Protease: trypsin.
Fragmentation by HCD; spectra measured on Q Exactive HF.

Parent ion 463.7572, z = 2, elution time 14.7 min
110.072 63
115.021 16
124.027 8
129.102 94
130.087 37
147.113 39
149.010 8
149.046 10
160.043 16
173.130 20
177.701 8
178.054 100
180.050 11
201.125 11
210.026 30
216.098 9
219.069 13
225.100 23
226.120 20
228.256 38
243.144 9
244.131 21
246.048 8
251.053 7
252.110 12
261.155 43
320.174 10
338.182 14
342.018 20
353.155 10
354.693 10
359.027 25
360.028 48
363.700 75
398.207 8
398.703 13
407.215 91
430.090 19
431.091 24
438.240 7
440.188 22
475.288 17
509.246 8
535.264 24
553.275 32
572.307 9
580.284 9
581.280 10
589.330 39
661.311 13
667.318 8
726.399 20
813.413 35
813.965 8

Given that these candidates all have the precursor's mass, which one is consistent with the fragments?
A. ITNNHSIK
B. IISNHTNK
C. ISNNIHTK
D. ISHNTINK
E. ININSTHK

D (ISHNTINK).

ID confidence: firm
Peak assignments:
m/z 110.072: imm H
m/z 129.102: y1-H2O
m/z 130.087: y1-NH3
m/z 147.113: y1
m/z 173.130: a2
m/z 201.125: b2
m/z 216.098: internal NT
m/z 225.100: internal SH
m/z 243.144: y2-H2O
m/z 244.131: y2-NH3
m/z 252.110: internal HN
m/z 261.155: y2
m/z 320.174: b3-H2O
m/z 338.182: b3
m/z 353.155: internal HNT
m/z 354.693: y6-H2O^2+
m/z 363.700: y6^2+
m/z 398.207: y7-H2O^2+
m/z 398.703: y7-NH3^2+
m/z 407.215: y7^2+
m/z 440.188: internal SHNT
m/z 475.288: y4
m/z 535.264: b5-H2O
m/z 553.275: b5
m/z 572.307: y5-NH3
m/z 589.330: y5
m/z 726.399: y6
m/z 813.413: y7